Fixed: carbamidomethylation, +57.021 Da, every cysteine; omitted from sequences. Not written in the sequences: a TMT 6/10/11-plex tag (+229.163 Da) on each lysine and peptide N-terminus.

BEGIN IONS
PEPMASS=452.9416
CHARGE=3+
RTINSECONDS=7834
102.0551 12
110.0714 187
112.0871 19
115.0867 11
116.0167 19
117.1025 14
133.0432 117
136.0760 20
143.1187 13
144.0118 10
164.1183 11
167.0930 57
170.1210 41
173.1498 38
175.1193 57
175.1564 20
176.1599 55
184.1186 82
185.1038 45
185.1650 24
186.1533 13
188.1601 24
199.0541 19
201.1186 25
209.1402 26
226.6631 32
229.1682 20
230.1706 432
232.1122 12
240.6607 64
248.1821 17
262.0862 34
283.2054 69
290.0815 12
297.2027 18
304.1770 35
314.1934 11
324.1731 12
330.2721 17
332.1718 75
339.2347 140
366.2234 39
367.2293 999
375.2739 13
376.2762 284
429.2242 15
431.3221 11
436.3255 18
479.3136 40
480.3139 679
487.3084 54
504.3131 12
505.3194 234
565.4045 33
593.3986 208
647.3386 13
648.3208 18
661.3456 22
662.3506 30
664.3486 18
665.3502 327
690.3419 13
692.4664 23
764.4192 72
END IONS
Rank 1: HLLVCEK - 0.99
Chemical formula: C55[13C]8H107N13[15N]2O15S; Monoisotopic mass: 1355.8001 Da; Error: +2.1 ppm; Bond coverage: 6 of 6; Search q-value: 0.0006; Taxon: Mus musculus; Observed mass: 1355.803 Da; Order not shown by the fragments: none
Labelled peaks:
* 102.0551 = Imm-E
* 110.0714 = Imm-H
* 133.0432 = Imm-C(cam)
* 184.1186 = b_1++
* 230.1706 = tag ion
* 240.6607 = b_2++
* 262.0862 = internal CE-CO
* 290.0815 = internal CE
* 297.2027 = b_3++
* 324.1731 = y_3-H2O++
* 339.2347 = a_1
* 367.2293 = b_1
* 376.2762 = y_1
* 480.3139 = b_2
* 487.3084 = y_2-H2O
* 505.3194 = y_2
* 565.4045 = a_3
* 593.3986 = b_3
* 647.3386 = y_3-H2O
* 648.3208 = y_3-NH3
* 665.3502 = y_3
* 692.4664 = b_4
* 764.4192 = y_4

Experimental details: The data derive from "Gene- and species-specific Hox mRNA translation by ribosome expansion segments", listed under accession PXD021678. The sample originates from Mus musculus. Sample details: strain: C3H/10T1/2; material: cell lysate; extract: 4xS1m aptamer RNA pulldown, RNase A eluate. Peptides were generated by digestion with trypsin. Setup: LTQ Orbitrap Elite, HCD.